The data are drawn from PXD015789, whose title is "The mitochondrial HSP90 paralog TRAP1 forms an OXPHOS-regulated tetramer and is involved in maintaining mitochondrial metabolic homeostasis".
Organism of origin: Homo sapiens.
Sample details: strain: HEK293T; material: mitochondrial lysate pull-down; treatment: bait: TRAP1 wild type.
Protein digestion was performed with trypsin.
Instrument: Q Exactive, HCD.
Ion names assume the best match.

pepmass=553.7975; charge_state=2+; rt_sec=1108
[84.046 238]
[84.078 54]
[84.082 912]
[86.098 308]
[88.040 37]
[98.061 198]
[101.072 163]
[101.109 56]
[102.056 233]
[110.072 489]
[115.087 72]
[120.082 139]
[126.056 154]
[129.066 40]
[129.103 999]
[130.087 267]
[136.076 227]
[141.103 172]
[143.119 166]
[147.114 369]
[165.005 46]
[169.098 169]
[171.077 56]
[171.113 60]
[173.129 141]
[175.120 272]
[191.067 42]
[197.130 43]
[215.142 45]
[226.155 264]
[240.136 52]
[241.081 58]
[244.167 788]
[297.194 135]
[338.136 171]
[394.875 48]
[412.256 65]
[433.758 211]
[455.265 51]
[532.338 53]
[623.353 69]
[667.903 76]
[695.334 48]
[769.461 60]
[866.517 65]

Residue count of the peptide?
Its length is 11 residues.

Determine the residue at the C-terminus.
It is lysine (K).

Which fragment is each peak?
147.114  y1 +K
244.167  y2 +P
412.256  y4 +PA
769.461  y8
866.517  y9 +P
433.758  y9²⁺
126.056  b1 +(fo)-P
241.081  b2 +D
338.136  b3 +P
695.334  b7
129.103  y1-H2O
130.087  y1-NH3
226.155  y2-H2O
297.194  y3-H2O
98.061  a1
240.136  int APA
455.265  int PAKSA
84.082  Imm-K-NH3
88.040  Imm-D
101.109  Imm-K

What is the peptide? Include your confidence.
(fo)-PDPAKSAPAPK (confidence 0.85); something else (confidence 0.15)

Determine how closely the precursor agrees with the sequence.
Error +3.3 ppm vs. calculated m/z 553.7957.

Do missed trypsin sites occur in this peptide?
After K5; 1 in total.

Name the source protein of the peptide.
Histone H2B type 1-H (H2BC9, Q93079), residues 2 to 12 (other genes whose proteins hold it: 2).

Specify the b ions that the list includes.
b1, b2, b3 and b7.